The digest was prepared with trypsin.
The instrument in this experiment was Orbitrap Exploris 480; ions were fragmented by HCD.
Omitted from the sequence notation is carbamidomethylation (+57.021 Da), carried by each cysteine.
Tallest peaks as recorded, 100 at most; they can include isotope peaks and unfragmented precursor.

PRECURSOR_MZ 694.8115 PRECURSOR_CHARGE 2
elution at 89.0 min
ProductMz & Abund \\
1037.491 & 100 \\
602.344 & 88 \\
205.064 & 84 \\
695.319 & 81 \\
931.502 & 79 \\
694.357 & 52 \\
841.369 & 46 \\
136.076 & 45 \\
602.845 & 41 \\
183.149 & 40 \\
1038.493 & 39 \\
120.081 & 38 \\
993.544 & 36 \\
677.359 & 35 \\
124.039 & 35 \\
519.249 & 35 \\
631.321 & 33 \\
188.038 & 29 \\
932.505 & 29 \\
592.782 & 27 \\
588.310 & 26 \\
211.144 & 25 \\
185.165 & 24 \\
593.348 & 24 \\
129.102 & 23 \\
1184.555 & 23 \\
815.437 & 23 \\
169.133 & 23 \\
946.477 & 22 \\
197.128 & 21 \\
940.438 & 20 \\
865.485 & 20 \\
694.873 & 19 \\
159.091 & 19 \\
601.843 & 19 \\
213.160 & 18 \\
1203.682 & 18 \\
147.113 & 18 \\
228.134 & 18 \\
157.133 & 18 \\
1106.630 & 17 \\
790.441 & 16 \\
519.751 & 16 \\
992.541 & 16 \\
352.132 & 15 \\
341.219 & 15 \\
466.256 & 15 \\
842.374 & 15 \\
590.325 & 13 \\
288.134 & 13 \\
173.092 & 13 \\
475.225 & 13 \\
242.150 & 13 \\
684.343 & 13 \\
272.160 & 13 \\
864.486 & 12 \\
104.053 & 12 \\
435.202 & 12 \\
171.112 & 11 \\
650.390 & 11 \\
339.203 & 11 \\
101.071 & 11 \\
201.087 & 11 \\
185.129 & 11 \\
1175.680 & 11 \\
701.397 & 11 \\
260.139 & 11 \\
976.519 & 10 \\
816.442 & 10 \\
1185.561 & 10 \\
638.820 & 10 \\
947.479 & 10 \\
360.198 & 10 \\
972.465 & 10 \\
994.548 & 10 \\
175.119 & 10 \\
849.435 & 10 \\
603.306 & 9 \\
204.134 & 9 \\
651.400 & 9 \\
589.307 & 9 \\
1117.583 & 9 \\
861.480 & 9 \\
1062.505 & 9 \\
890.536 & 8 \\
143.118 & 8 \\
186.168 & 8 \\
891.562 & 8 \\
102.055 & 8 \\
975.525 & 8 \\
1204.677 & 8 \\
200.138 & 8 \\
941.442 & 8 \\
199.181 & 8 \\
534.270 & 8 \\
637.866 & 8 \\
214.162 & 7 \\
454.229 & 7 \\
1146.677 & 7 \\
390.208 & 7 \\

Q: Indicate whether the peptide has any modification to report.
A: Yes, it has oxidation on M2.

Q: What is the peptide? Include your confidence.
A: GM[+15.9949]FPVFCVCAGK, 99%

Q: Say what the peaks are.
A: 1037.491 [y9+] | 205.064 [b2+] | 841.369 [y7+] | 1038.493 [y9+ 13C] | 120.081 [Imm-F] | 519.249 [y9++] | 631.321 [b6-CH4SO+] | 592.782 [y10++] | 129.102 [y1-H2O+] | 1184.555 [y10+] | 940.438 [y8+] | 147.113 [y1+] | 519.751 [y9++ 13C] | 352.132 [b3+] | 842.374 [y7+ 13C] | 288.134 [b3-CH4SO+] | 104.053 [Imm-M] | 435.202 [y4+] | 1185.561 [y10+ 13C] | 204.134 [y2+] | 941.442 [y8+ 13C] | 534.270 [y5+]
Probable co-eluting peptide: AEADKTVEQYMNLIDNAR, 3+, precursor 694.34. Ions: 175.119 [y1+] | 201.087 [b2+] | 360.198 [y3+] | 475.225 [y4+] | 588.310 [y5+] | 701.397 [y6+] | 815.437 [y7+] | 946.477 [y8+] | 972.465 [b9+]